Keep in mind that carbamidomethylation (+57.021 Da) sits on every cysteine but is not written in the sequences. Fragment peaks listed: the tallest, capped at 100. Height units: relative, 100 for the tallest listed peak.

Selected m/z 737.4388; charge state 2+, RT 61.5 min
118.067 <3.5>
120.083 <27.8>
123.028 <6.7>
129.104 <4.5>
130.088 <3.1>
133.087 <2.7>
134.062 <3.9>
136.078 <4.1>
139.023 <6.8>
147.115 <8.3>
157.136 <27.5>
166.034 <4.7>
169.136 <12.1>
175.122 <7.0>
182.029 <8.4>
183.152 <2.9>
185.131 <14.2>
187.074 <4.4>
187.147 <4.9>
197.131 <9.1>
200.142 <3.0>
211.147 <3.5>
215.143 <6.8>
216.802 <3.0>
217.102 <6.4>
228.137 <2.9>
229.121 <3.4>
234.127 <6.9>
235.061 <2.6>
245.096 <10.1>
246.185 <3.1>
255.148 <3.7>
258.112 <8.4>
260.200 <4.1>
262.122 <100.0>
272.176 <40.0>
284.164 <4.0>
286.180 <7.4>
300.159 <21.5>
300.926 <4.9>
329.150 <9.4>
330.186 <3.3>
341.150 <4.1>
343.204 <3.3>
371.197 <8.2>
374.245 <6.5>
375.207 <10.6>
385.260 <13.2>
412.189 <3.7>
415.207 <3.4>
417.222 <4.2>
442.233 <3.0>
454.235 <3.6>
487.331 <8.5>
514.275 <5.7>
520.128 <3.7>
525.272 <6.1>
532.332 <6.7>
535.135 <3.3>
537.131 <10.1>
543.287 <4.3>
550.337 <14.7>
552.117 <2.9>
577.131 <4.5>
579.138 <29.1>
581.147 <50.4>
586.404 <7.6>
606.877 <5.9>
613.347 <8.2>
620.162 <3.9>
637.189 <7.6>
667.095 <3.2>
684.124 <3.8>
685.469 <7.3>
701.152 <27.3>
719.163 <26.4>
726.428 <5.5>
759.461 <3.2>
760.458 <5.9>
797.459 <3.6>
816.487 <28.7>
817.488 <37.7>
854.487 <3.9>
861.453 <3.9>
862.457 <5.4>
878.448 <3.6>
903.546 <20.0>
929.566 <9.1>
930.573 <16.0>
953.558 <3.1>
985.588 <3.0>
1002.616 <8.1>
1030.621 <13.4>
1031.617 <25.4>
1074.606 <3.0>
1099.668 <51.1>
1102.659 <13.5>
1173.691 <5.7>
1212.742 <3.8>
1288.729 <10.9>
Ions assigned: 147.115 = y1; 246.185 = y2; 374.245 = y3; 487.331 = y4; 586.404 = y5; 685.469 = y6; 903.546 = y8; 1002.616 = y9; 1099.668 = y10; 550.337 = y10++; 606.877 = y11++; 262.122 = b2; 375.207 = b3; 129.104 = y1-H2O; 130.088 = y1-NH3; 985.588 = y9-NH3; 245.096 = b2-NH3; 234.127 = a2; 284.164 = internal PVS; 330.186 = internal MVV; 415.207 = internal PVSM; 417.222 = internal VSMV; 514.275 = internal PVSMV; 613.347 = internal PVSMVV; 120.083 = Imm-F
Best match: FNLPVSMVVIQVK
Confidence in the match: 0.99
PTMs: none
Calculated mass: 1472.8425 Da
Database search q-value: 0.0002
Residues whose order the peaks leave open: F1-N2, S6-M7

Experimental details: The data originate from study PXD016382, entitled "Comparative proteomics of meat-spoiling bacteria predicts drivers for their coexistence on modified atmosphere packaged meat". Sample details: material: bacterial cells; medium: meat simulation medium; time: exponential growth phase. Peptides were generated by digestion with trypsin. Acquired on Q Exactive HF-X with HCD.